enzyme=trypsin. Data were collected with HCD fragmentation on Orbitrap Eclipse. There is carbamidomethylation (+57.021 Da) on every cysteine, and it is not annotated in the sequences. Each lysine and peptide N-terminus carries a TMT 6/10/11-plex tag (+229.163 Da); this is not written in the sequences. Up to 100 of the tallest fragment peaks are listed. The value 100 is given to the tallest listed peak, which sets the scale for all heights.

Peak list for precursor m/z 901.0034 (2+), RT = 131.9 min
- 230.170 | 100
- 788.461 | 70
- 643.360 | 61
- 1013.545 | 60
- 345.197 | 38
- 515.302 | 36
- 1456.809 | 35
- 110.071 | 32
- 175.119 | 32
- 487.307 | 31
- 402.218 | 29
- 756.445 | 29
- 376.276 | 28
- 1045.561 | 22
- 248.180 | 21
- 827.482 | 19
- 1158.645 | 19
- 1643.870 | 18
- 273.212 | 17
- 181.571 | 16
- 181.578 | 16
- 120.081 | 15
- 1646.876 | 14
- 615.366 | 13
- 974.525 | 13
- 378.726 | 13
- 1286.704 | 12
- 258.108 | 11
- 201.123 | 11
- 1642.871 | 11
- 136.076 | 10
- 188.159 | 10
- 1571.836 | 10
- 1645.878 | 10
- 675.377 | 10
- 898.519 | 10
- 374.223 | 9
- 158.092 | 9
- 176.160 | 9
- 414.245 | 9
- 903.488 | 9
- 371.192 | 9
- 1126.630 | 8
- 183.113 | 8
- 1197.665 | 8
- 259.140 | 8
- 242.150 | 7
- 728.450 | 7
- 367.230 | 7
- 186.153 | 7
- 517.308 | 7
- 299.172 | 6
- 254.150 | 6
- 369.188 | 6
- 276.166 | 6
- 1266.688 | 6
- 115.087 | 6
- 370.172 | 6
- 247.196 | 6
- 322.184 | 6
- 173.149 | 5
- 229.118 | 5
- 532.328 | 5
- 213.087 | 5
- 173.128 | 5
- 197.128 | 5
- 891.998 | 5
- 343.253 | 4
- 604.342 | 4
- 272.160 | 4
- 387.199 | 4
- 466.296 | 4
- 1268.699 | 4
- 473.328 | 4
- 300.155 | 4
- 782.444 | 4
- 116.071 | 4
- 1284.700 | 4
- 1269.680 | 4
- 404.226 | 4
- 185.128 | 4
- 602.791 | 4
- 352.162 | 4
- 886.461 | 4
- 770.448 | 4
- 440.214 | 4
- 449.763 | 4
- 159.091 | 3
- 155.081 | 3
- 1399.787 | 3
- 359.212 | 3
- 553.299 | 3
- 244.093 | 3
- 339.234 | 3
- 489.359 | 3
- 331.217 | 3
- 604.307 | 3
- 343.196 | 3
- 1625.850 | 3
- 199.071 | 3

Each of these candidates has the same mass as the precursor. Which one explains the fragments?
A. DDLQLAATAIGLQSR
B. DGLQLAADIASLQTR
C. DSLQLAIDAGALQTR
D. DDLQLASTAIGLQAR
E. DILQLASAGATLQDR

Answer: B

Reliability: 99%
Fragment matches: 158.092 is y1-NH3, 173.128 is internal-SL-CO, 175.119 is y1, 183.113 is internal-SL-H2O, 185.128 is internal-LA, 201.123 is internal-SL, 229.118 is internal-DI, 230.170 is intact tag, 242.150 is internal-LQ, 254.150 is internal-IAS-H2O, 258.108 is internal-AAD, 259.140 is y2-NH3, 272.160 is internal-IAS, 276.166 is y2, 299.172 is internal-GLQ, 300.155 is internal-ADI, 343.196 is internal-LQT, 345.197 is b1, 371.192 is internal-LAAD, 374.223 is a2, 387.199 is y3-NH3, 402.218 is b2, 404.226 is y3, 487.307 is a3, 515.302 is b3, 517.308 is y4, 604.342 is y5, 615.366 is a4, 643.360 is b4, 675.377 is y6, 728.450 is a5, 756.445 is b5, 770.448 is y7-H2O, 788.461 is y7, 827.482 is b6, 886.461 is y8-NH3, 891.998 is precursor-H2O++, 898.519 is b7, 903.488 is y8, 974.525 is y9, 1013.545 is b8, 1045.561 is y10, 1126.630 is b9, 1158.645 is y11, 1197.665 is b10, 1266.688 is b11-H2O, 1268.699 is y12-H2O, 1269.680 is y12-NH3, 1284.700 is b11, 1286.704 is y12, 1399.787 is y13, 1456.809 is y14